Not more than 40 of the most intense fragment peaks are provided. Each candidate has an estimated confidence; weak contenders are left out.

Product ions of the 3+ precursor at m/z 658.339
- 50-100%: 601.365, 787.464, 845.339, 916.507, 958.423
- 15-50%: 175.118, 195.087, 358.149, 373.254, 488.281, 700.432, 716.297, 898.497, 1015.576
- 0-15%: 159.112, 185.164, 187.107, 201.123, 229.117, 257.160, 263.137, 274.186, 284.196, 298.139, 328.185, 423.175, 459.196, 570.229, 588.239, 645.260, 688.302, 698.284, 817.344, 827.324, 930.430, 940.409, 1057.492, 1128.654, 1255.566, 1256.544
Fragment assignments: y1 (175.118), y2 (274.186), y3 (373.254), y4 (488.281), y5 (601.365), y6 (700.432), y7 (787.464), y8 (916.507), y9 (1015.576), y10 (1128.654), b2 (195.087), b3 (358.149), b4 (459.196), b5 (588.239), b6 (645.260), b7 (716.297), b8 (845.339), b8 2+ (423.175), b9 (958.423), b10 (1057.492), y2-NH3 (257.160), y8-H2O (898.497), b5-H2O (570.229), b7-H2O (698.284), b8-H2O (827.324), b9-H2O (940.409), a7 (688.302), a8 (817.344), a9 (930.430), int. SV-CO (159.112), int. SV (187.107), int. VE-CO (201.123), int. VE (229.117), int. VID (328.185)
Putative IDs:
* GHYTEGAELVESVIDVVR: 0.50
* GHYTEGAELVESVLDVVR: 0.50
The sequence fits with Ile and with Leu.
Measured neutral mass: 1971.995 Da

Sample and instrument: The sample comes from Mytilus edulis. The sample: material: digestive gland mitochondria; extract: phosphoprotein enrichment; treatment: normoxic control. For digestion, trypsin was used. Acquired on Q Exactive.